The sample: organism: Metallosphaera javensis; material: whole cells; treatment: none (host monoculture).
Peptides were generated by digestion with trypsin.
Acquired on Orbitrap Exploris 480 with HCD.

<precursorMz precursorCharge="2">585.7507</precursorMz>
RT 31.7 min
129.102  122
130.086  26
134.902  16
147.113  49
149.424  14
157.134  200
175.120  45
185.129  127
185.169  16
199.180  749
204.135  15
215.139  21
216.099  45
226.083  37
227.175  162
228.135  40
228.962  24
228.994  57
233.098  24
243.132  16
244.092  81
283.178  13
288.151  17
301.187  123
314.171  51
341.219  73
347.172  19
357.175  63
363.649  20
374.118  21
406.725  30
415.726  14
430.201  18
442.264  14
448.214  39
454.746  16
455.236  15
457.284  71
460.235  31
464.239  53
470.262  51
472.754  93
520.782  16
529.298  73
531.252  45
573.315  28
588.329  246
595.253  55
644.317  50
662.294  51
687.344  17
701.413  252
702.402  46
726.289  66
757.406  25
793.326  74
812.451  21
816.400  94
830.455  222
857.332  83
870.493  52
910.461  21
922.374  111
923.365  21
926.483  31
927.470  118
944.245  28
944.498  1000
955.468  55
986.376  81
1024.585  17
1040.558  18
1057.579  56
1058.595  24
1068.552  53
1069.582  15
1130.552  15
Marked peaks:
y1: 175.120
y3: 347.172
y4: 448.214
y5: 595.253
y6: 726.289
y6 2+: 363.649
y7: 857.332
y8: 986.376
b2: 185.129
b3: 314.171
y4-H2O: 430.201
y5-CH4SO: 531.252
y6-CH4SO: 662.294
y8-CH4SO: 922.374
a2: 157.134
Plausible peptides: {"ALEMMM(+15.99)TGDR": "very likely"}
Mods: oxidation on M6
Formula: C45H79N13O17S3
Theoretical neutral mass: 1169.4879 Da
Precursor error: -0.9 ppm
Bond coverage: 7 of 9
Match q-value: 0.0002
Neutral mass: 1169.487 Da
Probable second peptide in the scan: LINELMRPGK, 2+, precursor 585.84. Ions: y1 147.113, y2 204.135, b2 227.175, y3 301.187, b3 341.219, b4 470.262, y5 588.329, y6 701.413, y7 830.455, b7 870.493, y8 944.498, y9 1057.579